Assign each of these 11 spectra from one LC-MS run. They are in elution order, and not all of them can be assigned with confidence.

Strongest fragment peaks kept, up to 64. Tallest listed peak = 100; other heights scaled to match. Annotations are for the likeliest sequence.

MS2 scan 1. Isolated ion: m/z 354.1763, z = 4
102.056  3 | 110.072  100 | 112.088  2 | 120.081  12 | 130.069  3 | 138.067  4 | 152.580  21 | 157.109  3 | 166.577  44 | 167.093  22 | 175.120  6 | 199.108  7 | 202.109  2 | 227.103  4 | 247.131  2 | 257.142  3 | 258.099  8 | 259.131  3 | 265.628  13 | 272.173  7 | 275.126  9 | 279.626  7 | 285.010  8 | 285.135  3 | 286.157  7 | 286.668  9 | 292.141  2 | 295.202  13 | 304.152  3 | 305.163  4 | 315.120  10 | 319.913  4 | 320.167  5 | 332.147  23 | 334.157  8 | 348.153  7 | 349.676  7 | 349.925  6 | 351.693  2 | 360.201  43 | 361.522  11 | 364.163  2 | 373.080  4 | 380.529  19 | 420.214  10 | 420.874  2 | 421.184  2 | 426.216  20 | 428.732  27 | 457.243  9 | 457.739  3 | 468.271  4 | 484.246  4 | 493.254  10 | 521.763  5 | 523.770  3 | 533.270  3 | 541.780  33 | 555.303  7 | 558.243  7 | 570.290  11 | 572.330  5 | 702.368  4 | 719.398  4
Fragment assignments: y1 +R = 175.120; y2 +P = 272.173; y5 +SGR = 572.330; y5++ = 286.668; y6 +F = 719.398; y6++ = 360.201; y7++ +H = 428.732; y7+++ = 286.157; y8++ +E = 493.254; y8++++ = 247.131; y9++ +P = 541.780; y9+++ = 361.522; y10+++ +H[Carbamidomethyl] = 426.216; y10++++ = 319.913; b2 +HH[Carbamidomethyl] = 332.147; b2++ = 166.577; b4 +PE = 558.243; b4++ = 279.626; b5++ +H = 348.153; y1-H2O = 157.109; y4-NH3 = 468.271; y5-NH3 = 555.303; y6-NH3 = 702.368; y7-NH3++ = 420.214; y8-H2O++ = 484.246; y9-NH3++ = 533.270; a2 = 304.152; p-H2O++++ = 349.676; p-NH3++++ = 349.925; internal-PE-CO = 199.108; internal-PE = 227.103; internal-HF-CO = 257.142; internal-HF = 285.135; internal-H[Carbamidomethyl]P = 292.141; internal-PEH = 364.163; internal-H[Carbamidomethyl]PE = 421.184; imm E = 102.056; imm H = 110.072; imm R-NH3 = 112.088; imm F = 120.081; y10++++ 13C = 320.167
Suggested sequence: HH[Carbamidomethyl]PEHFSGRPR [very weak, 30%]; or [Carbamidomethyl]-HHPEHFSGRPR [very weak, 25%]; or H[Carbamidomethyl]HPEHFSGRPR [very weak, 20%]
Same sequence; the site is what is uncertain.
Measured neutral mass: 1412.676 Da

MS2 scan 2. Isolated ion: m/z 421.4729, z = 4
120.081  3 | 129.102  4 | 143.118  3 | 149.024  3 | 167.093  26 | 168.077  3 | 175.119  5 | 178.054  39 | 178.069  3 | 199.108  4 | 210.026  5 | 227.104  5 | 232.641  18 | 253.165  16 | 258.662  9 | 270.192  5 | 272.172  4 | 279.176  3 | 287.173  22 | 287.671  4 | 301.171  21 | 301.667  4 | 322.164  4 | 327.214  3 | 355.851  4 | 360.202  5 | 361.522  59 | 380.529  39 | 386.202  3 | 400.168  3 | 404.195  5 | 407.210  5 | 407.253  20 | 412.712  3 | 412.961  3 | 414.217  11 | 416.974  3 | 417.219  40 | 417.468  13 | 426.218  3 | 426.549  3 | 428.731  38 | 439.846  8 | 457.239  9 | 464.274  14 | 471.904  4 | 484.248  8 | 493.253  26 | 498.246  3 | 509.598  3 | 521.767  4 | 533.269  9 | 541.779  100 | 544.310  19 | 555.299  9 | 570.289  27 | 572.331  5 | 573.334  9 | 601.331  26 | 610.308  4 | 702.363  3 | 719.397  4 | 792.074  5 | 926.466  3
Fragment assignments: y1 +R = 175.119; y2 +P = 272.172; y5 +SGR = 572.331; y6 +F = 719.397; y6++ = 360.202; y7++ +H = 428.731; y8++ +E = 493.253; y9++ +P = 541.779; y9+++ = 361.522; y10++ +H = 610.308; y10+++ = 407.210; y11+++ +H[Carbamidomethyl] = 471.904; b2 +IR = 270.192; b3 +H[Carbamidomethyl] = 464.274; b3++ = 232.641; b4 +H = 601.331; b4++ = 301.171; b6++ +PE = 414.217; b7+++ +H = 322.164; y5-NH3 = 555.299; y6-NH3 = 702.363; y8-H2O++ = 484.248; y9-NH3++ = 533.269; b2-NH3 = 253.165; a4 = 573.334; p-H2O++++ = 416.974; p-NH3++++ = 417.219; internal-PE-CO = 199.108; internal-PE = 227.104; imm F = 120.081; p-NH3++++ 13C = 417.468
Suggested sequence: IRH[Carbamidomethyl]HPEHFSGRPR [weak, 55%]; or [Carbamidomethyl]-IRHHPEHFSGRPR [very weak, 15%]
Same sequence; the site is what is uncertain.
Measured neutral mass: 1681.862 Da

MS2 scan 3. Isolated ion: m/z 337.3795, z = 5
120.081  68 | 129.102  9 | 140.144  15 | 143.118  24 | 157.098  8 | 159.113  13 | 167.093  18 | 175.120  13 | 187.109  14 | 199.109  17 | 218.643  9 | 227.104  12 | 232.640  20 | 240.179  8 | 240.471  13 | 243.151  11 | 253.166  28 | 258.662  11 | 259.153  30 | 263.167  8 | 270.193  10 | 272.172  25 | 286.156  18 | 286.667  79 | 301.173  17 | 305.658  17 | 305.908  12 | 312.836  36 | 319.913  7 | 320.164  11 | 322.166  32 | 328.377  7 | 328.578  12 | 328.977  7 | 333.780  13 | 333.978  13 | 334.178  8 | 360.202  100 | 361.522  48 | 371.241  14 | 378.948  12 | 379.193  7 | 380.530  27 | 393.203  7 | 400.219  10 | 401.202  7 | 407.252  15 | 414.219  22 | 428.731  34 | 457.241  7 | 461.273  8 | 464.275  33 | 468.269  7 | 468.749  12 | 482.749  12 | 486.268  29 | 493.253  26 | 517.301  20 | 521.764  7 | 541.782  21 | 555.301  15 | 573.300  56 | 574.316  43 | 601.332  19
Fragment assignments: y1 +R = 175.120; y2 +P = 272.172; y4++ +GR = 243.151; y5++ +S = 286.667; y6++ +F = 360.202; y6+++ = 240.471; y7++ +H = 428.731; y7+++ = 286.156; y8++ +E = 493.253; y9++ +P = 541.782; y9+++ = 361.522; b2 +IR = 270.193; b3 +H[Carbamidomethyl] = 464.275; b3++ = 232.640; b4 +H = 601.332; b4++ = 301.173; b6++ +PE = 414.219; b7++ +H = 482.749; b7+++ = 322.166; y4-NH3 = 468.269; y5-NH3 = 555.301; b2-NH3 = 253.166; p-H2O^5 = 333.780; p-NH3^5 = 333.978; internal-PE-CO = 199.109; internal-PE = 227.104; imm F = 120.081; p-NH3^5 13C = 334.178
Suggested sequence: IRH[Carbamidomethyl]HPEHFSGRPR [very weak, 35%]; or IRHH[Carbamidomethyl]PEHFSGRPR [very weak, 25%]; or [Carbamidomethyl]-IRHHPEHFSGRPR [very weak, 10%]
Same sequence; the site is what is uncertain.
Measured neutral mass: 1681.861 Da

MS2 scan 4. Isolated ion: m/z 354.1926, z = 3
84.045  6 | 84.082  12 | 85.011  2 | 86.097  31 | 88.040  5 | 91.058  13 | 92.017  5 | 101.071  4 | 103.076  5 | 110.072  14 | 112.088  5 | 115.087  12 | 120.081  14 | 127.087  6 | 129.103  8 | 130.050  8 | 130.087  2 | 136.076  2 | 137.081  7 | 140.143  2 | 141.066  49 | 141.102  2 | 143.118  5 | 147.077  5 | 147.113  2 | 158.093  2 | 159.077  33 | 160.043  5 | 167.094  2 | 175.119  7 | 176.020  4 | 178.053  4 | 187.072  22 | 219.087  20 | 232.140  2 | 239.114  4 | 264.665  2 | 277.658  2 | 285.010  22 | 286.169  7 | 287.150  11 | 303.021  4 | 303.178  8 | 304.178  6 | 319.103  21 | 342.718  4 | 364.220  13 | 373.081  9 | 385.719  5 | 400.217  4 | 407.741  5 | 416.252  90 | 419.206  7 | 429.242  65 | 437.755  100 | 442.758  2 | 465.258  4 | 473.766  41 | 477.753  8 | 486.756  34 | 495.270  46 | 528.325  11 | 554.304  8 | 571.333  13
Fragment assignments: y1 +R = 175.119; y2 +G = 232.140; y3 +A = 303.178; y5 +PK[Carbamyl] = 571.333; y5++ = 286.169; y6++ +R = 364.220; y7++ +F = 437.755; y8++ +D = 495.270; b2 +AD = 187.072; y1-NH3 = 158.093; y5-NH3 = 554.304; y5-NH3++ = 277.658; y7-NH3++ = 429.242; y8-NH3++ = 486.756; a2 = 159.077; internal-FR = 304.178; internal-DFR = 419.206; imm D = 88.040; imm R-NH3 = 112.088; imm F = 120.081
Suggested sequence: ADFRPK[Carbamyl]AGR [strong, 85%]
Precursor error: -1.3 ppm
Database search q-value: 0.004
Protein match: Lysyl oxidase homolog 3 (LOXL3, P58215)
Measured neutral mass: 1059.556 Da

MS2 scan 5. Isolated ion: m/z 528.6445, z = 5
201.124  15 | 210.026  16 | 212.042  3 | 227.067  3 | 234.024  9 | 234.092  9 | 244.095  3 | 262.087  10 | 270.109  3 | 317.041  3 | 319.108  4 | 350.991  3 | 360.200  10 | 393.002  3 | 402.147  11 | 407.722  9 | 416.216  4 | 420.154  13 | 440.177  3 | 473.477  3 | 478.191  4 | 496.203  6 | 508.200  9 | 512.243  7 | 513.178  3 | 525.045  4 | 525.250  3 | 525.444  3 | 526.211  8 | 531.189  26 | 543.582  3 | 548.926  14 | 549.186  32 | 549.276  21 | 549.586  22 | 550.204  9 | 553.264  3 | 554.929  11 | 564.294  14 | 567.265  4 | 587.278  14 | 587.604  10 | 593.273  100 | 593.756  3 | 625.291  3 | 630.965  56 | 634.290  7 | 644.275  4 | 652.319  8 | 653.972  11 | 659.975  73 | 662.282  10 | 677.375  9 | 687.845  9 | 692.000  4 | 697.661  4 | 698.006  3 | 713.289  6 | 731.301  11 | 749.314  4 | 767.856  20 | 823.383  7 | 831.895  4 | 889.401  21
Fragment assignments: y4 = 564.294; y5 +I = 677.375; y6++ +H = 407.722; y10++ = 652.319; y11++ +A = 687.845; y12++ +C[Carbamidomethyl] = 767.856; y12+++ = 512.243; y13++ +Q = 831.895; y13+++ = 554.929; y14++ +D = 889.401; y14+++ = 593.273; y15+++ +L = 630.965; y16+++ +S = 659.975; b2 +C[Carbamidomethyl]T = 262.087; b3 +G = 319.108; b4 +T = 420.154; b6 +EL = 662.282; b7 +S = 749.314; y13-NH3++ = 823.383; b4-H2O = 402.147; b5-H2O = 531.189; b6-H2O = 644.275; b7-H2O = 731.301; a2 = 234.092; a6 = 634.290; p-H2O^5 = 525.045; internal-LS = 201.124; internal-DQ = 244.095; p-H2O^5 13C = 525.250
Suggested sequence: C[Carbamidomethyl]TGTELSLDQC[Carbamidomethyl]AH[Carbamidomethyl]HGTHITC[Carbamidomethyl]KR [very weak, 35%]; or C[Carbamidomethyl]TGTELSLDQC[Carbamidomethyl]AHH[Carbamidomethyl]GTHITC[Carbamidomethyl]KR [very weak, 35%]
Same sequence; the site is what is uncertain.
Measured neutral mass: 2638.186 Da

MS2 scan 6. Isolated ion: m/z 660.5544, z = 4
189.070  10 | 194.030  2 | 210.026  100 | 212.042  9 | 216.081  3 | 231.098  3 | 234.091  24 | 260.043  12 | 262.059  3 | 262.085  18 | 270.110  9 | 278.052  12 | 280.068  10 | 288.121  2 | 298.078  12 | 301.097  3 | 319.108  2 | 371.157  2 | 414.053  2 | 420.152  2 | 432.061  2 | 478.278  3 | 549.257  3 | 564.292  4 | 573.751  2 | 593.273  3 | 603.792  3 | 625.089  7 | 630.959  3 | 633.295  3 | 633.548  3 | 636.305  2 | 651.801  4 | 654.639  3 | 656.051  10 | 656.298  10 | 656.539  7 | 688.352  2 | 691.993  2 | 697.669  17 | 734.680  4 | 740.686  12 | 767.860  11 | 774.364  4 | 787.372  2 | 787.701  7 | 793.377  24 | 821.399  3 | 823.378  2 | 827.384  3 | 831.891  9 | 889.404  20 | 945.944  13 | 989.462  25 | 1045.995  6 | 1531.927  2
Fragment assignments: y4 = 564.292; y12++ = 767.860; y13++ +Q = 831.891; y14++ +D = 889.404; y14+++ = 593.273; y15++ +L = 945.944; y15+++ = 630.959; y16++ +S = 989.462; y17++ +L = 1045.995; y17+++ = 697.669; y18+++ +E = 740.686; y19+++ +T = 774.364; y20+++ +G = 793.377; b2 +C[Carbamidomethyl]T = 262.085; b3 +G = 319.108; b4 +T = 420.152; y13-NH3++ = 823.378; b3-H2O = 301.097; a2 = 234.091; p-H2O++++ = 656.051; p-NH3++++ = 656.298; internal-TE = 231.098; internal-GTE-H2O = 270.110; internal-GTE = 288.121
Suggested sequence: C[Carbamidomethyl]TGTELSLDQC[Carbamidomethyl]AHHGTH[Carbamidomethyl]ITC[Carbamidomethyl]KR [very weak, 15%]; or C[Carbamidomethyl]TGTELSLDQC[Carbamidomethyl]AHH[Carbamidomethyl]GTHITC[Carbamidomethyl]KR [very weak, 10%]; or C[Carbamidomethyl]TGTELSLDQC[Carbamidomethyl]AH[Carbamidomethyl]HGTHITC[Carbamidomethyl]KR [very weak, 10%]
Same sequence; the site is what is uncertain.
Measured neutral mass: 2638.188 Da

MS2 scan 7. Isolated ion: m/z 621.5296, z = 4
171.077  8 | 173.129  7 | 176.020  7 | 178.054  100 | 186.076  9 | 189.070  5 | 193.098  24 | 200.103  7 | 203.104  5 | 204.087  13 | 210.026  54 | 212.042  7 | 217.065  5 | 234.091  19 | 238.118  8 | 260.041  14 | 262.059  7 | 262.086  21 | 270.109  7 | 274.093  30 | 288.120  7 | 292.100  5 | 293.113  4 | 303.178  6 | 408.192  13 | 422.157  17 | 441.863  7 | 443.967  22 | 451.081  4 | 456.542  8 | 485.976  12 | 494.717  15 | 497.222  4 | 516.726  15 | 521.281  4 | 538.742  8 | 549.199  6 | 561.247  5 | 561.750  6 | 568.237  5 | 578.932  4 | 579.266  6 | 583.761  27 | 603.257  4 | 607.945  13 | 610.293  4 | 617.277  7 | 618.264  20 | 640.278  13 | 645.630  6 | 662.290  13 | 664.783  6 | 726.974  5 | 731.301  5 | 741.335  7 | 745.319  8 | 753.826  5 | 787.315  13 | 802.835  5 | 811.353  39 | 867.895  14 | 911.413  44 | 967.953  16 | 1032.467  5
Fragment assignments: y3 +TC[Carbamidomethyl]K = 408.192; y4 +I = 521.281; y13++ = 811.353; y14++ +L = 867.895; y14+++ = 578.932; y15++ +S = 911.413; y15+++ = 607.945; y16++ +L = 967.953; y16+++ = 645.630; y17++ +E = 1032.467; y19+++ +GT = 741.335; b2 +C[Carbamidomethyl]T = 262.086; b5 +GTE = 549.199; b6 +L = 662.290; y12-NH3++ = 745.319; y13-NH3++ = 802.835; b7-H2O = 731.301; a2 = 234.091; p-NH3++++ = 617.277; internal-GTE-H2O = 270.109; internal-GTE = 288.120; y14+++ 13C = 579.266
Suggested sequence: C[Carbamidomethyl]TGTELSLDQC[Carbamidomethyl]AH[Carbamidomethyl]HGTHITC[Carbamidomethyl]K [very weak, 10%]; or C[Carbamidomethyl]TGTELSLDQC[Carbamidomethyl]AHH[Carbamidomethyl]GTHITC[Carbamidomethyl]K [very weak, 10%]; or C[Carbamidomethyl]TGTELSLDQC[Carbamidomethyl]AHHGTH[Carbamidomethyl]ITC[Carbamidomethyl]K [very weak, 10%]
Same sequence; the site is what is uncertain.
Measured neutral mass: 2482.089 Da

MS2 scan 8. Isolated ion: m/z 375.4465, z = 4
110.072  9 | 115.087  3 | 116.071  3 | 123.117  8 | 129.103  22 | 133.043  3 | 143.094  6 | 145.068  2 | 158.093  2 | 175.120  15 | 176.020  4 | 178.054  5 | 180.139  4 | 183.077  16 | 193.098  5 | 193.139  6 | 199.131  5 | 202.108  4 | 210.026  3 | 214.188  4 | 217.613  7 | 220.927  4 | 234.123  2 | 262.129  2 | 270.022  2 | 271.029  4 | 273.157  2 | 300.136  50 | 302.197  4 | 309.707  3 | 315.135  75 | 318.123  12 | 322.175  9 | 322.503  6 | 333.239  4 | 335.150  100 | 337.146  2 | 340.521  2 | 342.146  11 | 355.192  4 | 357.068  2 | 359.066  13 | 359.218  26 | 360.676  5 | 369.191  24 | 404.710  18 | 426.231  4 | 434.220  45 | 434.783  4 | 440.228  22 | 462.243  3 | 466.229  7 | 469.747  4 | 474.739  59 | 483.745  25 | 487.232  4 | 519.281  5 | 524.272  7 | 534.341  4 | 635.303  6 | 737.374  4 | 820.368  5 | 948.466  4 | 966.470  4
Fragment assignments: y1 +R = 175.120; y2 +C[Carbamidomethyl] = 335.150; y3 +V = 434.220; y3++ = 217.613; b3 +[Carbamidomethyl]-KWD = 487.232; b5 +LH = 737.374; b5++ = 369.191; b6++ +A = 404.710; b7++ +A = 440.228; b8++ +S = 483.745; y1-NH3 = 158.093; y2-NH3 = 318.123; b5-NH3++ = 360.676; b8-H2O = 948.466; b8-H2O++ = 474.739; b9-H2O++ = 524.272; imm H = 110.072; imm C(cam) = 133.043
Suggested sequence: [Carbamidomethyl]-KWDLHAASVVC[Carbamidomethyl]R [very weak, 25%]; or KWD[Carbamidomethyl]LHAASVVC[Carbamidomethyl]R [very weak, 25%]; or KWDLH[Carbamidomethyl]AASVVC[Carbamidomethyl]R [very weak, 10%]; or K[Carbamidomethyl]WDLHAASVVC[Carbamidomethyl]R [very weak, 10%]
Same sequence; the site is what is uncertain.
Measured neutral mass: 1497.757 Da

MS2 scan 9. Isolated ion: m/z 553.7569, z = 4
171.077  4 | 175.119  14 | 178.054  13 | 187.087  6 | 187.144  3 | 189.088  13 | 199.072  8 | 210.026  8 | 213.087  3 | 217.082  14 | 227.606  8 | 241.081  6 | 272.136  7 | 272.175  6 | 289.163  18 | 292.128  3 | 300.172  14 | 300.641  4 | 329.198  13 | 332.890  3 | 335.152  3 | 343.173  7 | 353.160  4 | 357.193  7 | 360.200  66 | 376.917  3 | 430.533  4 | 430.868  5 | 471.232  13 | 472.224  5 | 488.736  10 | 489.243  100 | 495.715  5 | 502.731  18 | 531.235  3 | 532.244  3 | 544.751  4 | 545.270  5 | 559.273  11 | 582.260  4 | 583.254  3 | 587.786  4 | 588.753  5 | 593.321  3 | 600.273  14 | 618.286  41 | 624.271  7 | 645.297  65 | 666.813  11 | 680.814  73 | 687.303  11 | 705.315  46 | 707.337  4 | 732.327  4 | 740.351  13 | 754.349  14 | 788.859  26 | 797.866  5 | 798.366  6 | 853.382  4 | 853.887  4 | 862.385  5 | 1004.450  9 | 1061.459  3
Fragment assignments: y1 +R = 175.119; y2 +N = 289.163; y3 +A = 360.200; y4 +E = 489.243; y5 +E = 618.286; y6 +S = 705.315; y6++ = 353.160; b2 +IW = 300.172; b4 +VH[Carbamidomethyl] = 593.321; b7 +NC[Carbamidomethyl]H = 1004.450; b7++ = 502.731; b8++ +I = 559.273; b9++ +G = 587.786; b10++ +D = 645.297; b10+++ = 430.533; b11++ +A = 680.814; b12++ +F = 754.349; b13++ +S = 797.866; b13+++ = 532.244; b14++ +E = 862.385; y2-NH3 = 272.136; y3-NH3 = 343.173; y4-H2O = 471.232; y5-H2O = 600.273; y5-H2O++ = 300.641; y6-H2O = 687.303; b13-H2O++ = 788.859; b14-H2O++ = 853.382; a2 = 272.175; internal-SE-CO = 189.088; internal-SE-H2O = 199.072; internal-SE = 217.082; b10+++ 13C = 430.868; b13++ 13C = 798.366; b14-H2O++ 13C = 853.887
Suggested sequence: IWVH[Carbamidomethyl]NC[Carbamidomethyl]HIGDAFSEEANR [weak, 45%]; or [Carbamidomethyl]-IWVHNC[Carbamidomethyl]HIGDAFSEEANR [very weak, 20%]; or IWVHNC[Carbamidomethyl]H[Carbamidomethyl]IGDAFSEEANR [very weak, 5%]
Same sequence; the site is what is uncertain.
Measured neutral mass: 2210.998 Da

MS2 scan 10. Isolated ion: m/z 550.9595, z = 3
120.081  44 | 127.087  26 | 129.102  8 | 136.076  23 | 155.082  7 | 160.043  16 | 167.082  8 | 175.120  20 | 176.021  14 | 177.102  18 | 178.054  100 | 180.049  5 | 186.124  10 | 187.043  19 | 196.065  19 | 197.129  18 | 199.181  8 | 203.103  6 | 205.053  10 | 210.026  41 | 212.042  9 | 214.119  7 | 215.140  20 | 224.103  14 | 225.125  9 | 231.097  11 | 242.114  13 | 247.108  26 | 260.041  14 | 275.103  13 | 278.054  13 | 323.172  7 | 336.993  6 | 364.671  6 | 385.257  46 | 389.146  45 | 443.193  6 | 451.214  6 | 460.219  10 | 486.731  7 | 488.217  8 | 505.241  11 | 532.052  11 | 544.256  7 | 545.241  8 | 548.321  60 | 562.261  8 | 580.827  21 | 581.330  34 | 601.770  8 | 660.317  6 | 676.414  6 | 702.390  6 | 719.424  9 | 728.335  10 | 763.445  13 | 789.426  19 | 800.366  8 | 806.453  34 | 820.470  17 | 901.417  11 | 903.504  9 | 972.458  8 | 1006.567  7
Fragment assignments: y1 +R = 175.120; y3 +PL = 385.257; y4 +Y = 548.321; y5 +K[Carbamyl] = 719.424; y6 +S = 806.453; b4 = 505.241; b5 +G = 562.261; y5-NH3 = 702.390; y6-NH3 = 789.426; b2-NH3 = 275.103; b3-NH3 = 389.146; b4-NH3 = 488.217; b5-H2O = 544.256; b5-NH3 = 545.241; b7-H2O = 728.335; internal-GPS-H2O = 224.103; internal-GPS = 242.114; imm Y = 136.076
Suggested sequence: QYNVGPSVSK[Carbamyl]YPLR [strong, 90%]
Precursor error: +2.5 ppm
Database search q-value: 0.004
Protein match: Fibronectin (FN1, P02751)
Measured neutral mass: 1649.857 Da

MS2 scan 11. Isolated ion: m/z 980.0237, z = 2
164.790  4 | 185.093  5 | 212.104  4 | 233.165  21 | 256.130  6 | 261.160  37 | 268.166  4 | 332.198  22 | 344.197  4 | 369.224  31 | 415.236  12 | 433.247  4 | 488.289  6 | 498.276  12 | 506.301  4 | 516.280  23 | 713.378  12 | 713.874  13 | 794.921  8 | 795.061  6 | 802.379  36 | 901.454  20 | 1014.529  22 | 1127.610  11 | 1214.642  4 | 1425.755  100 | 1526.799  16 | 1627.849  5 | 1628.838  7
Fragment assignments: y3 +PPR = 369.224; y6 +SW[Dioxidation]Q = 802.379; y7 +V = 901.454; y8 +L = 1014.529; y9 +L = 1127.610; y10 +S = 1214.642; y12 +PN = 1425.755; y12++ = 713.378; y13 +T = 1526.799; y14 +T = 1627.849; b2 +FL = 261.160; b3 +A = 332.198; b4 +T = 433.247; b4-H2O = 415.236; b5-H2O = 516.280; a2 = 233.165; internal-PN = 212.104; y12++ 13C = 713.874; y14 13C = 1628.838
Suggested sequence: FLATTPNSLLVSW[Dioxidation]QPPR [strong, 85%]
Precursor error: +3.4 ppm
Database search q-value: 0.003
Protein match: Fibronectin (FN1, P02751)
Measured neutral mass: 1958.033 Da

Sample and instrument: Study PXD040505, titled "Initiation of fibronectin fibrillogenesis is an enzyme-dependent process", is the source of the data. The sample material stems from Homo sapiens. Protease: trypsin. Fragment ions were generated by HCD.